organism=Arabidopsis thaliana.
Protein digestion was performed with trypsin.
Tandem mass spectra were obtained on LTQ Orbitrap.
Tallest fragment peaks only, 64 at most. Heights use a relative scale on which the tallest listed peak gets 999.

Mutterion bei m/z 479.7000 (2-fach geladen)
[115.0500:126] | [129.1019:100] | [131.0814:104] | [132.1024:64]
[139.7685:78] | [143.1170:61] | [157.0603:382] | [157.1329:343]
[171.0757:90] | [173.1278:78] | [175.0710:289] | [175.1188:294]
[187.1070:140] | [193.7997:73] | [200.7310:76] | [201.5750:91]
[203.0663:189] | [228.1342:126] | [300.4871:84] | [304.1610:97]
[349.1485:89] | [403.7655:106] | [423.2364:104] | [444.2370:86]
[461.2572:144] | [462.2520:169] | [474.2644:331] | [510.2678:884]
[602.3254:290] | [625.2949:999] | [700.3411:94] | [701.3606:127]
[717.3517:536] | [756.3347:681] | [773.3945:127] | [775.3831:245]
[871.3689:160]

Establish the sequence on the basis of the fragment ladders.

The precursor ion at m/z 479.7000 carries charge 2+, so its neutral mass is 957.385 Da.

Start at 19.018 (water plus a proton) and follow the y series from the C-terminus:
y1 175.1188: +156.1010 = R
y3 423.2364: +248.1176 = a gap that fits F + T (order open)
y4 510.2678: +87.0314 = S
y5 625.2949: +115.0271 = D
y6 756.3347: +131.0398 = M
y7 871.3689: +115.0342 = D
Taking the last y ion from MH+ leaves 87.02 = S

Combined: SDMDS<gap 248.1176>R. These steps give only the mass of each gap.

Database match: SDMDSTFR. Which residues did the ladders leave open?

248.1176 Da is TF, whose residues add up to 248.116.
Peptide mass: 957.386 Da (calculated).

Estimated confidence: very high
Peak identities: 175.0710 [a2+], 175.1188 [y1+], 203.0663 [b2+], 423.2364 [y3+], 510.2678 [y4+], 625.2949 [y5+], 756.3347 [y6+], 871.3689 [y7+]